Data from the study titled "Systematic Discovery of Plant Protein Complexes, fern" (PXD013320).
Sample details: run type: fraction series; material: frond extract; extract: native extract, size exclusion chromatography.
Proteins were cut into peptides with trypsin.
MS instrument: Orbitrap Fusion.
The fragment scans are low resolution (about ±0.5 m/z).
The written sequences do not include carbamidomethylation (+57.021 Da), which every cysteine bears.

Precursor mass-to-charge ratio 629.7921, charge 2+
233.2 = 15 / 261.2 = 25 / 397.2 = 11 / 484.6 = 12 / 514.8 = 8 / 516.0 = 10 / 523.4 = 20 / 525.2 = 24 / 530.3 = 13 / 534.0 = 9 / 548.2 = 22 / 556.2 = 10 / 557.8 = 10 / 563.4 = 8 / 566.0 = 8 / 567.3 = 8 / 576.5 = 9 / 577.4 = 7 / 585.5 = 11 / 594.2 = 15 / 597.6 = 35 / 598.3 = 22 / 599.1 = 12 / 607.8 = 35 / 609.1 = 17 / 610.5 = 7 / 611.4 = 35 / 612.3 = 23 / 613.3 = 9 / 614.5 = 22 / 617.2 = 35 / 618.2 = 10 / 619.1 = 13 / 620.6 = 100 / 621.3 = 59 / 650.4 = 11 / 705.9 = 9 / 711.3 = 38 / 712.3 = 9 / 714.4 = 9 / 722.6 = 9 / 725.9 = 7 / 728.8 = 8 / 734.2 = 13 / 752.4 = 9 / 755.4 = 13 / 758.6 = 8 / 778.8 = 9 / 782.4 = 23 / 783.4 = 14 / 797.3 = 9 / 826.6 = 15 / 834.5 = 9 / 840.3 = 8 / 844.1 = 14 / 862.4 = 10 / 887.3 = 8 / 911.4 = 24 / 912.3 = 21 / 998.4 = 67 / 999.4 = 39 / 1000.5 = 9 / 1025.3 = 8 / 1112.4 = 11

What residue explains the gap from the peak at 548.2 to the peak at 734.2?
Spacing 186.0 -> tryptophan (W), residue mass 186.1.

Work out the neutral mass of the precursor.
Computed: 1257.570 Da. Method: (m/z − 1.00728) × 2.

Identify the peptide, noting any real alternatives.
M[Oxidation]LSEAWQYSK
Assignment confidence: 0.99
Next best: none

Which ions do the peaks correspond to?
233.2 -> a2; 261.2 -> b2; 397.2 -> y3; 525.2 -> y4; 530.3 -> b5-H2O; 548.2 -> b5; 556.2 -> y9 2+; 620.6 -> prec-H2O 2+; 711.3 -> y5; 712.3 -> y5 iso1; 734.2 -> b6; 782.4 -> y6; 783.4 -> y6 iso1; 862.4 -> b7; 911.4 -> y7; 998.4 -> y8; 999.4 -> y8 iso1; 1025.3 -> b8; 1112.4 -> b9

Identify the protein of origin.
Malonate--CoA ligase (KP509_31G052400, A0A8T2R074), residues 215 to 224.

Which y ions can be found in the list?
y3, y4, y5, y6, y7, y8 and y9.

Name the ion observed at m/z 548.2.
The ion observed at m/z 548.2 is b5. It represents the first 5 residues (MLSEA), charge 1+.